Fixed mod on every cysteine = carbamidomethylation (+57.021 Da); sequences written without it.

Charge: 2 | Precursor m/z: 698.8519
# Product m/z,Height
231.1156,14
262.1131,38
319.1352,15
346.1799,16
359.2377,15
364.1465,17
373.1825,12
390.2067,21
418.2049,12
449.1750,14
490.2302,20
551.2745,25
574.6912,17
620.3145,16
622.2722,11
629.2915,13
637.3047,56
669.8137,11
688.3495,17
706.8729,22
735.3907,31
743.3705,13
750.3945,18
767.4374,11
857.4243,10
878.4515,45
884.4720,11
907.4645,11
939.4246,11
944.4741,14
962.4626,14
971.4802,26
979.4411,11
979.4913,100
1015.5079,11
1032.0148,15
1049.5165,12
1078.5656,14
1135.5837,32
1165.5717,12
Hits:
1. NFGVTQIFGSGNR (0.99)
Modifications: none | Formula: C61H93N19O19 | Matched intensity: 45% | Bonds covered: 8 of 12 | Taxon: Flavobacterium johnsoniae | Neutral mass: 1395.689 Da | Peptide ends: one end was not made by the enzyme | Order not shown by the fragments: N1-F2, G9-S10, G11-R13
Ions assigned: 979.4913 = y9, 637.3047 = y6, 878.4515 = y8, 1135.5837 = y11, 490.2302 = y5, 750.3945 = y7, 346.1799 = y3, 319.1352 = b3, 962.4626 = y9-NH3, 1078.5656 = y10, 743.3705 = b7-NH3, 418.2049 = b4, 907.4645 = b8

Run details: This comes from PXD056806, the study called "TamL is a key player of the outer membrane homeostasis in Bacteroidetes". Sample organism: Flavobacterium johnsoniae. The sample: medium: CYE medium. The protease used was trypsin. Instrument for these spectra: timsTOF Pro.